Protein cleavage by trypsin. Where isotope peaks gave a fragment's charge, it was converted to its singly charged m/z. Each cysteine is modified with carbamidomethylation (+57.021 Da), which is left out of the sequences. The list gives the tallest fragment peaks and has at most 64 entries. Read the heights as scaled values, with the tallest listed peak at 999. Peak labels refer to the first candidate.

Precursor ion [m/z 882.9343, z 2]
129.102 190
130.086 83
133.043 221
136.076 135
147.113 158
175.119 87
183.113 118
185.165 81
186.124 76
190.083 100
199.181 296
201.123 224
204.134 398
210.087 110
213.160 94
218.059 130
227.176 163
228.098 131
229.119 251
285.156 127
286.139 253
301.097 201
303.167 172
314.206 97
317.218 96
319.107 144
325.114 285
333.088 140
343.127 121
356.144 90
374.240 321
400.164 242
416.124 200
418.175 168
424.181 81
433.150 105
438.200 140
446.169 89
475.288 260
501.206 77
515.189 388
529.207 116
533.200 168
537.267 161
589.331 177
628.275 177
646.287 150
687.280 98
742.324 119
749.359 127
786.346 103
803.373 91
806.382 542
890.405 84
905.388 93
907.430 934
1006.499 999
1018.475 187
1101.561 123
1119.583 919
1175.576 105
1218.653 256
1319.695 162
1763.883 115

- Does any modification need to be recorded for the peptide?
  No, there is none to report.

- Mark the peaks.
  147.113 -> y1 +K | 204.134 -> y2 +G | 317.218 -> y3 +I | 374.240 -> y4 +G | 475.288 -> y5 +T | 589.331 -> y6 +N | 749.359 -> y7 +C | 806.382 -> y8 +G | 907.430 -> y9 +T | 1006.499 -> y10 +V | 1119.583 -> y11 +I | 1218.653 -> y12 +V | 1319.695 -> y13 +T | 229.119 -> b2 +LD | 286.139 -> b3 +G | 446.169 -> b4 +C | 646.287 -> b6 +TV | 129.102 -> y1-H2O | 130.086 -> y1-NH3 | 186.124 -> y2-H2O | 890.405 -> y9-NH3 | 529.207 -> b5-H2O | 628.275 -> b6-H2O | 201.123 -> a2 | 418.175 -> a4 | 185.165 -> int(VI-CO) | 213.160 -> int(VI) | 218.059 -> int(GC) | 301.097 -> int(GCT-H2O) | 314.206 -> int(TVI) | 319.107 -> int(GCT) | 333.088 -> int(DGC) | 433.150 -> int(TGCN) | 133.043 -> imm C(cam)

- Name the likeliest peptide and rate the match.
  LDGCTVIVTGCNTGIGK
ID confidence: 99%
Next best: none

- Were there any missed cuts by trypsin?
  The peptide contains none.

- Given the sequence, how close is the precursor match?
  A theoretical m/z of 882.9346 puts the error at -0.3 ppm.